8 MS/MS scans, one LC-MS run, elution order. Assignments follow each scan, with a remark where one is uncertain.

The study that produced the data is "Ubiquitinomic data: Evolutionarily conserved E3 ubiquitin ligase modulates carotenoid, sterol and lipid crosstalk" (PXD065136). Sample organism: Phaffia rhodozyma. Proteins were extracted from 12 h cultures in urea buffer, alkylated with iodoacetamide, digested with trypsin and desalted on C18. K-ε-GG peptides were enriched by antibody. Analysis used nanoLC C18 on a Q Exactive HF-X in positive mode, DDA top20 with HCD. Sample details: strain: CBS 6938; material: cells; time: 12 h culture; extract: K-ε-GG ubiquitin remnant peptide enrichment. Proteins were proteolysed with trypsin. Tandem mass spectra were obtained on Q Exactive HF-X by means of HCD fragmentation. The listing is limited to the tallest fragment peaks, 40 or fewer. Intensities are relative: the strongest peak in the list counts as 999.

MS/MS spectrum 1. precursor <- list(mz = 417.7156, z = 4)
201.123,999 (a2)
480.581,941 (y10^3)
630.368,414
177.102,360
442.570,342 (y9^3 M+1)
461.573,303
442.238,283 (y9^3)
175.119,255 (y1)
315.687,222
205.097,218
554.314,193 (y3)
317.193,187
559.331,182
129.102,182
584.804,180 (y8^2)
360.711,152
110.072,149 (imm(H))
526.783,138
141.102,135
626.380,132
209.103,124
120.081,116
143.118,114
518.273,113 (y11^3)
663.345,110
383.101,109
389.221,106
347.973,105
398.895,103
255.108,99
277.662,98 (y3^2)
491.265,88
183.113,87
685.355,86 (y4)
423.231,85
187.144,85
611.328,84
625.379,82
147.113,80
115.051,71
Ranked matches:
#1 DLDRPGSK(gg)MHK(gg)R - 80%
#2 something unlisted - 20%

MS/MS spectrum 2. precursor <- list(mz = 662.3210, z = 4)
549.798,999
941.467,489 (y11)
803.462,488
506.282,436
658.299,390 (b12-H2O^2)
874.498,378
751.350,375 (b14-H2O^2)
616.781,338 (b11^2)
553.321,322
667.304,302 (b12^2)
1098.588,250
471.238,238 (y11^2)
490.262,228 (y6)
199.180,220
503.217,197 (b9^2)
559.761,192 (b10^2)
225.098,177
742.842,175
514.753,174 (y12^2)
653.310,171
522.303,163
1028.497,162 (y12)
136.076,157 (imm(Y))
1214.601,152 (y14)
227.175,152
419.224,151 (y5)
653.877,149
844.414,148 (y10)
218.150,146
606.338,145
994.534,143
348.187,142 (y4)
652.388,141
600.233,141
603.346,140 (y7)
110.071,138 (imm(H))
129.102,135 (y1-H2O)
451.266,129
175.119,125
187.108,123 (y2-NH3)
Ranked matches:
#1 TNHHGHTGYINTVSVSPD(-h2o)GSLAASGGK - 20%
#2 TNHHGHTGYINTVSVSPDGS(-h2o)LAASGGK - 15%
#3 something unlisted - 65%
The peaks do not settle the modification site.

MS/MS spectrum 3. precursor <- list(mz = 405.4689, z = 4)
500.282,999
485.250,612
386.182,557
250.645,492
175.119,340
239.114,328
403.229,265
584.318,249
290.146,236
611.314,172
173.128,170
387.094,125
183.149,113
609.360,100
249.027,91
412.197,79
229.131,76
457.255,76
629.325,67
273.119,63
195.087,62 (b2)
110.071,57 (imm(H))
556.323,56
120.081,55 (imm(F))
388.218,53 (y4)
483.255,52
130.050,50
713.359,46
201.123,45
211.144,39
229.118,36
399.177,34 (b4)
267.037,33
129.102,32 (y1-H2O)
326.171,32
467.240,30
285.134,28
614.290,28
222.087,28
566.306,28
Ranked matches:
#1 GHFGPLNTVAVHPSGK isolated at M+1 - 35%
#2 something unlisted - 65%

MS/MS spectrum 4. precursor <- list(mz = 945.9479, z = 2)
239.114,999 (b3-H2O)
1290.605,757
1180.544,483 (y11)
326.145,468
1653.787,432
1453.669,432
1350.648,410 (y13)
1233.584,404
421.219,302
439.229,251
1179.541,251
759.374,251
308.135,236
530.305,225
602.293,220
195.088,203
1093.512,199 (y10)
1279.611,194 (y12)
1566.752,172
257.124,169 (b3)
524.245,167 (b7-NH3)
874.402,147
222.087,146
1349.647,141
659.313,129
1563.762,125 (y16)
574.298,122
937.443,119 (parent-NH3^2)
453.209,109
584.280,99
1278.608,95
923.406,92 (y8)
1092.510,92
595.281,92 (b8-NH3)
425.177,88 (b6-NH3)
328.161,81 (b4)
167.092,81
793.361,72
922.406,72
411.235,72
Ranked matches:
#1 AANAGGVAVSGLEMSQN(deam)SAR - 55%
#2 AANAGGVAVSGLEMSQ(deam)NSAR - 25%
#3 something unlisted - 20%
The peaks do not settle the modification site.

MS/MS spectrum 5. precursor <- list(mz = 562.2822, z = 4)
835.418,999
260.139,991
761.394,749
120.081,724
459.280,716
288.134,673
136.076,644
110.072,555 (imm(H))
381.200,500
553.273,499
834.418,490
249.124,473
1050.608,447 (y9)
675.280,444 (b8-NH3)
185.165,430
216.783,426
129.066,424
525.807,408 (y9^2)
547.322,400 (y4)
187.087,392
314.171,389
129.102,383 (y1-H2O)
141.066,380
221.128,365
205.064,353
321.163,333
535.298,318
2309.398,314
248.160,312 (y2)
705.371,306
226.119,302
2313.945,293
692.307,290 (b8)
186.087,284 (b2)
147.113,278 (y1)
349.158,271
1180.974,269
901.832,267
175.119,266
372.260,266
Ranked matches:
#1 ANSGHPGAPM(ox)GMAPVAHVLWTK isolated at M+1 - 55%
#2 ANSGHPGAPMGM(ox)APVAHVLWTK isolated at M+1 - 35%
The peaks do not settle the modification site.

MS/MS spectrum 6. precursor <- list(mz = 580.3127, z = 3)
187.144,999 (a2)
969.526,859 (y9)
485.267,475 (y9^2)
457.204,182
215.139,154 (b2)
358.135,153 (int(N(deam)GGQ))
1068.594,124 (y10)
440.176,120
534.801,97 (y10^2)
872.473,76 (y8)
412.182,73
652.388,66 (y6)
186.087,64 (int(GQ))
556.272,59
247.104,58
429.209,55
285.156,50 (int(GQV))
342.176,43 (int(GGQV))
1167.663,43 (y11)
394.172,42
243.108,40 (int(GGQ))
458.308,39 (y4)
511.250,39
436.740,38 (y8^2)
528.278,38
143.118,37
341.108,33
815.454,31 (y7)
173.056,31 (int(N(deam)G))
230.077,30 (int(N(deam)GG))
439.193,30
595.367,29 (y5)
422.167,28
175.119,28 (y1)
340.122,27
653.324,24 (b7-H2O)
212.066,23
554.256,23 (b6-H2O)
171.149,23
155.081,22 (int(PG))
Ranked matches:
#1 TLN(deam)GGQVVPGYGHAVLR - 90%
Mass error: +0.0 ppm; Explained intensity: 80%; Bonds covered: 10 of 16

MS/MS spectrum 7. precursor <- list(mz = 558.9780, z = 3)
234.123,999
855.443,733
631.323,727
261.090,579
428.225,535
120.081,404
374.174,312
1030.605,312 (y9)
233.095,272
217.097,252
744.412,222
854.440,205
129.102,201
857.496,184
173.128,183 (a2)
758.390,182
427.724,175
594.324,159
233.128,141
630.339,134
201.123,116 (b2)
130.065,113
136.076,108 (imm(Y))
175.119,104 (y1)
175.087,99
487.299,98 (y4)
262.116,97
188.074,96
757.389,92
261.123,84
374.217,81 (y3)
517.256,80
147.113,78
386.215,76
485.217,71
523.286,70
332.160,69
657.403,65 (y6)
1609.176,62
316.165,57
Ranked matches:
#1 LSSNN(deam)KPLYVALAQR - 45%
#2 LSSN(deam)NKPLYVALAQR - 45%
The peaks do not settle the modification site.

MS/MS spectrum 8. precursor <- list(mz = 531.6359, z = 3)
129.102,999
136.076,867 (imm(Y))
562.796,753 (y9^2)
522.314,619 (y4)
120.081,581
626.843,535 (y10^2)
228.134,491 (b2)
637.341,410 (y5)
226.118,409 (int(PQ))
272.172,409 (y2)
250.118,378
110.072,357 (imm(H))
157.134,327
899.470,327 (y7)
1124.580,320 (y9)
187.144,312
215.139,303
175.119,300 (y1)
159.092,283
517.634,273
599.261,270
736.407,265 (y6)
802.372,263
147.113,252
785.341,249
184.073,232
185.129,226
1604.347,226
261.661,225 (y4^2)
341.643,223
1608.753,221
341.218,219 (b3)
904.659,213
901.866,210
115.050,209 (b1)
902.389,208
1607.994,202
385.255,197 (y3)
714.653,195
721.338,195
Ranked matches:
#1 (carb)-ALIKPQYVDHIPR - 85%
#2 something unlisted - 15%
Mass error: +1.5 ppm; Explained intensity: 50%; Bonds covered: 11 of 12